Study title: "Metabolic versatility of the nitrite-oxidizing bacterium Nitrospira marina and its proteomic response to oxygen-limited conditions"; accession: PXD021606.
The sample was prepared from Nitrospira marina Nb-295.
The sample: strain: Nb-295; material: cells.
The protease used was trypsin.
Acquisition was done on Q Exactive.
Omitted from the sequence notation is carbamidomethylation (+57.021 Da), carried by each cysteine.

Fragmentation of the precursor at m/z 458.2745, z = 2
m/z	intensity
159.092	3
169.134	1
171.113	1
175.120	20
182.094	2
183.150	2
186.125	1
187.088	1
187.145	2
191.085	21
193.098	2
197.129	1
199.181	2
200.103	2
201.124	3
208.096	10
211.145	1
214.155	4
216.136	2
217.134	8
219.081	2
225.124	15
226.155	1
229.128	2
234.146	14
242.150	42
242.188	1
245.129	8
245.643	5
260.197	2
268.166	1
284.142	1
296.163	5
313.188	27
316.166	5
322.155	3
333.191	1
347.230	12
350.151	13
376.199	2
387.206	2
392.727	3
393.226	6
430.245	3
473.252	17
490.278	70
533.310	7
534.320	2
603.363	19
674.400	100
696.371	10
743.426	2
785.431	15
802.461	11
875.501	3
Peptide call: LQALPFAR
Posterior probability: 0.99
Precursor error: +0.7 ppm
Matched intensity: 74%
Cleavages seen: 6 of 7
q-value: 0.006
Neutral mass: 914.534 Da
Order taken from the database: F6-A7
Explained peaks: y1 = 175.120; internal LP-CO = 183.150; internal QA = 200.103; internal LP = 211.145; a2 = 214.155; internal PF-CO = 217.134; b2-NH3 = 225.124; y2-NH3 = 229.128; b2 = 242.150; internal PF = 245.129; y4(2+) = 245.643; b3-NH3 = 296.163; b3 = 313.188; internal PFA = 316.166; y3-NH3 = 376.199; y3 = 393.226; y4-NH3 = 473.252; y4 = 490.278; y5 = 603.363; y6 = 674.400; y7-NH3 = 785.431; y7 = 802.461